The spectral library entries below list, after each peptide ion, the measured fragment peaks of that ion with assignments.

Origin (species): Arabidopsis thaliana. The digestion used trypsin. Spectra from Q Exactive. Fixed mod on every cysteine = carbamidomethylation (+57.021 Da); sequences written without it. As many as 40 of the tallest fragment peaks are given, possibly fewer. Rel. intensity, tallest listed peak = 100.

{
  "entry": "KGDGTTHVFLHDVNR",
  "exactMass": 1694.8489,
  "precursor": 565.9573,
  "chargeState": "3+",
  "ms2": [[120.081,23,"F immonium"],[129.102,90],[130.086,14],[136.076,24],[147.113,27],[173.092,22],[175.119,62,"y1"],[200.103,3],[201.086,28],[201.124,3],[229.100,7],[253.093,24,"int(HD)"],[256.238,33],[274.187,3],[320.662,30,"y5++"],[335.170,27],[340.653,7,"b7-NH3++"],[349.167,34,"b7++"],[388.231,52,"y3"],[417.256,12],[503.258,45,"y4"],[516.326,20],[542.255,3,"b6-H2O"],[560.270,17,"b6"],[564.352,16],[615.394,3],[640.317,74,"y5"],[669.332,3,"a7"],[697.327,41,"b7"],[702.424,24],[753.400,33,"y6"],[774.445,7],[784.388,10,"y14++"],[817.449,45],[877.461,15],[900.470,100,"y7"],[929.433,11],[930.540,19],[992.478,15],[999.541,31,"y8"]]
}
Conf.: 98%